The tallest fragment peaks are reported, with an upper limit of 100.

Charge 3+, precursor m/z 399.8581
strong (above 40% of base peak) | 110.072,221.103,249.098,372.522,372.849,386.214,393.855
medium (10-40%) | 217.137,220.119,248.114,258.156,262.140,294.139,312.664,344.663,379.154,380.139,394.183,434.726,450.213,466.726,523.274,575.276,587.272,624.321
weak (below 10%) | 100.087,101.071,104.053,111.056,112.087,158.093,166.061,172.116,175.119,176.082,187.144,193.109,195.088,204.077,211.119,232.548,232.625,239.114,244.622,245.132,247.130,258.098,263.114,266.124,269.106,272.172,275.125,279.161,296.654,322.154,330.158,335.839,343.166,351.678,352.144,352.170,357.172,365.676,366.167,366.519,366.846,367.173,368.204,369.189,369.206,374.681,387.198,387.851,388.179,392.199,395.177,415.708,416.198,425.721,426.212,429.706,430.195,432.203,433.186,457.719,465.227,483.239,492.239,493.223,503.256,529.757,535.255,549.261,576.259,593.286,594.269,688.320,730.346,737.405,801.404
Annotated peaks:
175.12 → y1
322.15 → y2
450.21 → y3
587.27 → y4
294.14 → y4^2+
688.32 → y5
344.66 → y5^2+
801.40 → y6
466.73 → y7^2+
535.26 → y8^2+
357.17 → y8^3+
266.12 → b2
374.68 → b6^2+
158.09 → y1-17
258.16 → y2-64
386.21 → y3-64
432.20 → y3-18
433.19 → y3-17
523.27 → y4-64
262.14 → y4-64^2+
624.32 → y5-64
312.66 → y5-64^2+
737.41 → y6-64
392.20 → y6-18^2+
434.73 → y7-64^2+
457.72 → y7-18^2+
503.26 → y8-64^2+
248.11 → b2-18
249.10 → b2-17
379.15 → b3-18
380.14 → b3-17
492.24 → b4-18
493.22 → b4-17
593.29 → b5-18
594.27 → b5-17
730.35 → b6-18
365.68 → b6-18^2+
366.17 → b6-17^2+
429.71 → b7-18^2+
430.20 → b7-17^2+
101.07 → a1
393.86 → parent-18^3+
394.18 → parent-17^3+
211.12 → internal TH-28
217.14 → internal ML-28
221.10 → internal TH-18
239.11 → internal TH
245.13 → internal ML
269.11 → internal HM
367.17 → internal THQ
483.24 → internal HMLT
104.05 → imm M
110.07 → imm H
112.09 → imm R-17
Candidates, best first: {"QHMLTHQM[+15.9949]R": "very high"}
Elemental formula: C48H80N18O14S2 | Species: Homo sapiens | Stretches of unproven order: none

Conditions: Sample from Homo sapiens. Protein cleavage by trypsin. The fragmentation method was HCD.